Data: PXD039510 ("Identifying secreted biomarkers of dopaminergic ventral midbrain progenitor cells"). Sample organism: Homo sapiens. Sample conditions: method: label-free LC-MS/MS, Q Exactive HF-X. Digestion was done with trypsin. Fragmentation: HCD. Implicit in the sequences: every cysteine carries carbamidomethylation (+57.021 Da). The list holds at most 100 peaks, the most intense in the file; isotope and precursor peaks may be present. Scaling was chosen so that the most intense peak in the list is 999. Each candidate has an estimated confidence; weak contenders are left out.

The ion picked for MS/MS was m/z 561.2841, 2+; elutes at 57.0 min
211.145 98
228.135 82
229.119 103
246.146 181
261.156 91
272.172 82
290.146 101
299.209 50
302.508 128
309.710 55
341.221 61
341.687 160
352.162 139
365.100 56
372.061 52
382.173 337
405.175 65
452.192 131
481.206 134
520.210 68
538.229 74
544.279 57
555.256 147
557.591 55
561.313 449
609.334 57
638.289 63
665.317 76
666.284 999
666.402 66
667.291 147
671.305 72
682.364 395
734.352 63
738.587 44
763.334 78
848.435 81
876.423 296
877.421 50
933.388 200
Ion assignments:
* 246.15 = y2
* 352.16 = b3
* 481.21 = b4
* 538.23 = b5
* 666.28 = b6
* 763.33 = b7
* 382.17 = b7 2+
* 876.42 = b8
* 228.14 = y2-H2O
* 229.12 = y2-NH3
* 341.22 = y3-H2O
* 520.21 = b5-H2O
* 638.29 = a6
* 211.15 = internal PL
* 452.19 = internal HEGQ
* 667.29 = b6 13C
* 877.42 = b8 13C
Peptide call: DVHEGQPLLN
Confidence: 99%
Modifications: none
Formula: C48H76N14O17
Calculated mass: 1120.5513 Da
Matched intensity: 54%
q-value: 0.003
Source protein: Cadherin-2 (CDH2, P19022)
Observed mass: 1120.554 Da
Stretches of unproven order: D1-H3, L9-N10